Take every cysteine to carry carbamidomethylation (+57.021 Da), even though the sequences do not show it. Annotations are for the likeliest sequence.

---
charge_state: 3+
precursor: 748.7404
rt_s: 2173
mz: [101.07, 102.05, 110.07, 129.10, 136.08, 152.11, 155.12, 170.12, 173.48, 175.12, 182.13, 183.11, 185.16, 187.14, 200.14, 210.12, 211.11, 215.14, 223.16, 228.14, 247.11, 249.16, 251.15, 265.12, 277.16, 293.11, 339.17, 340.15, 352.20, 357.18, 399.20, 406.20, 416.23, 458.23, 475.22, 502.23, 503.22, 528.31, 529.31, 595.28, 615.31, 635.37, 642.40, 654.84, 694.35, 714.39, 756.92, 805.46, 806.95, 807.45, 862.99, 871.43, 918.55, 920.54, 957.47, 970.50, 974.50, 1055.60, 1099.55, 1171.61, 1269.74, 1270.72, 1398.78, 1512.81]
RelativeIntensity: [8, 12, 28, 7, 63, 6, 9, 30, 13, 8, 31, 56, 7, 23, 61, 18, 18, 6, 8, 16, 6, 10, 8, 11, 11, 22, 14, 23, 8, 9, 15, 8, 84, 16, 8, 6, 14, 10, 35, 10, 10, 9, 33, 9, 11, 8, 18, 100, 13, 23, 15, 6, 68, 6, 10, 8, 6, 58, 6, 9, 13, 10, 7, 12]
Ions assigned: {"175.12": "y1 +R", "416.23": "y4 +PSG", "529.31": "y5 +L", "642.40": "y6 +L", "805.46": "y7 +Y", "918.55": "y8 +I", "1055.60": "y9 +H", "528.31": "y9^2+", "1269.74": "y10 +K[hydroxyisobutyryl]", "635.37": "y10^2+", "1398.78": "y11 +E", "1512.81": "y12 +N", "756.92": "y12^2+", "862.99": "y14^2+ +LV", "228.14": "b2 +QV", "357.18": "b3 +E", "399.20": "y4-17", "210.12": "b2-18", "211.11": "b2-17", "339.17": "b3-18", "340.15": "b3-17", "502.23": "b4-18", "503.22": "b4-17", "615.31": "b5-18", "714.39": "b6-18", "957.47": "b8-18", "1171.61": "b9-18", "654.84": "b10-18^2+", "101.07": "a1", "200.14": "a2", "223.16": "HI-28 internal", "249.16": "YL-28 internal", "251.15": "HI internal", "265.12": "EY-28 internal", "277.16": "YL internal", "293.11": "EY internal", "352.20": "K[hydroxyisobutyryl]H internal", "406.20": "EYL internal", "458.23": "NEK[hydroxyisobutyryl] internal", "595.28": "NEK[hydroxyisobutyryl]H internal", "102.05": "imm E", "110.07": "imm H", "136.08": "imm Y"}
Top candidate: QVEYLVNEK[hydroxyisobutyryl]HIYLLPSGR
Assignment confidence: strong
Monoisotopic mass: 2243.1950 Da
Precursor mass error: +1.9 ppm
Intensity explained: 76%
Cleavages seen: 13 of 17
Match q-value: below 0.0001

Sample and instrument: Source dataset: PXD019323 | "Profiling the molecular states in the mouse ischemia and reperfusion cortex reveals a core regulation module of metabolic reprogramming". Source organism: Mus musculus. enzyme=trypsin. Instrument used: Q Exactive Plus. Fragmentation used: HCD.